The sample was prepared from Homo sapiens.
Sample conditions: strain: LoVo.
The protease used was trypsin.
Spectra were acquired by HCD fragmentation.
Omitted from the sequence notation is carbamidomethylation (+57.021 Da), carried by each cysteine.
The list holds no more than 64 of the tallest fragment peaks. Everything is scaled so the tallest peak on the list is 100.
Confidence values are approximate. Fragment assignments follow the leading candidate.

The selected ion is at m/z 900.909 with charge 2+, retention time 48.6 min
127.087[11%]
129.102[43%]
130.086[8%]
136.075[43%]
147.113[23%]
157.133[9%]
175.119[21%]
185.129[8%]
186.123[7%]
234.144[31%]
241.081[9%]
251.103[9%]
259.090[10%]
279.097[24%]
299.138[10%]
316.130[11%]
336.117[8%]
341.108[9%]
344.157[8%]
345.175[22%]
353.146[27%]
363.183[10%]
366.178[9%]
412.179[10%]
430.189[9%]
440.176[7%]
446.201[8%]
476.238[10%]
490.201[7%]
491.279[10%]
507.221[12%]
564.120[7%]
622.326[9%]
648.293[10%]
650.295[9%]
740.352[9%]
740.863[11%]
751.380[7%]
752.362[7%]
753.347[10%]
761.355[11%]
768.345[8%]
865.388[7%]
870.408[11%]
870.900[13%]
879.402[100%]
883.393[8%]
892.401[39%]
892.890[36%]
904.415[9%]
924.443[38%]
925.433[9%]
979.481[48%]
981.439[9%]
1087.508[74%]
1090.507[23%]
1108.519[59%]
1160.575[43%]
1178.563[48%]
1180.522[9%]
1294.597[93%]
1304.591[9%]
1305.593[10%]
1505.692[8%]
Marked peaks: y1 (147.11); y2 (234.14); y3 (363.18); y4 (491.28); y5 (622.33); y6 (751.38); y8 (979.48); y9 (1108.52); y10 (1294.60); y12^2 (740.35); b4 (507.22); y1-H2O (129.10); y1-NH3 (130.09); y3-H2O (345.18); y9-H2O (1090.51); b4-NH3 (490.20); prec-NH3^2 (892.40); immonium Y (136.08)
Possible sequences:
  (carb)-YDGKWEVEEMKESK | 85%
  YDGK(carb)WEVEEMKESK | 15%
Positional isomers that this scan does not fully resolve.
Formula: C78H117N19O28S | Intensity explained: 40% | Bonds covered: 10 of 13 | Protein: Calnexin (CANX, P27824) | Neutral mass: 1799.803 Da | Order not shown by the fragments: Y1-D2, G3-K4, V7-E8